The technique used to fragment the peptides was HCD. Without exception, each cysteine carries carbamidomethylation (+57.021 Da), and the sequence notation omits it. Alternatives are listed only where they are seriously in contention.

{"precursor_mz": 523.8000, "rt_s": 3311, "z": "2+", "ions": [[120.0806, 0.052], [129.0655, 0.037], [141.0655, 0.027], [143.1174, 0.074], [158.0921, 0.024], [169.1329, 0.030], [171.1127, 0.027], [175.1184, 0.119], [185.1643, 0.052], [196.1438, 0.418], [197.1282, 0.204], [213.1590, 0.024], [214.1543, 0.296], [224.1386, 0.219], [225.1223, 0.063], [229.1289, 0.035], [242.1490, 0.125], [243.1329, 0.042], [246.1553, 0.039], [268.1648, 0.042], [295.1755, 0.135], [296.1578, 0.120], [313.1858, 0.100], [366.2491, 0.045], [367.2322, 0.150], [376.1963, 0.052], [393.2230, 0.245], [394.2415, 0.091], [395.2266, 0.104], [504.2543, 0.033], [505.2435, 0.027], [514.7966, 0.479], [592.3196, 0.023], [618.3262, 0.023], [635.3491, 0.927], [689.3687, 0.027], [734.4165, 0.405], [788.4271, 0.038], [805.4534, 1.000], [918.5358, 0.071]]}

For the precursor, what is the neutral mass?
The neutral mass is 1045.585 Da, from (m/z − 1.00728) × 2.

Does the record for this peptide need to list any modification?
No modification to report.

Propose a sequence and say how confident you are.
{"QLAVIEFAR": "very high, 99%"}

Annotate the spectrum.
y7 805.4534
y5 635.3491
precursor-H2O++ 514.7966
y6 734.4165
a2 214.1543
y3 393.2230
b2-H2O 224.1386
b3-H2O 295.1755
b2 242.1490
b3-NH3 296.1578
y1 175.1184
b4-NH3 395.2266
b3 313.1858
b4-H2O 394.2415
AV-CO internal 143.1174
y8 918.5358
b2-NH3 225.1223
y3-NH3 376.1963
Imm-F 120.0806
VI-CO internal 185.1643
IE internal 243.1329
y2 246.1553
y7-NH3 788.4271
y2-NH3 229.1289
y4-H2O 504.2543
AV internal 171.1127
y4-NH3 505.2435
VI internal 213.1590
y1-NH3 158.0921
y5-NH3 618.3262

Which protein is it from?
CTP synthase 2 (CTPS2, Q9NRF8), residues 403 to 411.

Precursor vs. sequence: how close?
Expected m/z 523.8033; deviation -6.3 ppm.

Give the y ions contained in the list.
y1, y2, y3, y5, y6, y7 and y8.

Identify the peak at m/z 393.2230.
m/z 393.2230 is identified as y3, representing the last 3 residues (FAR), charge 1+.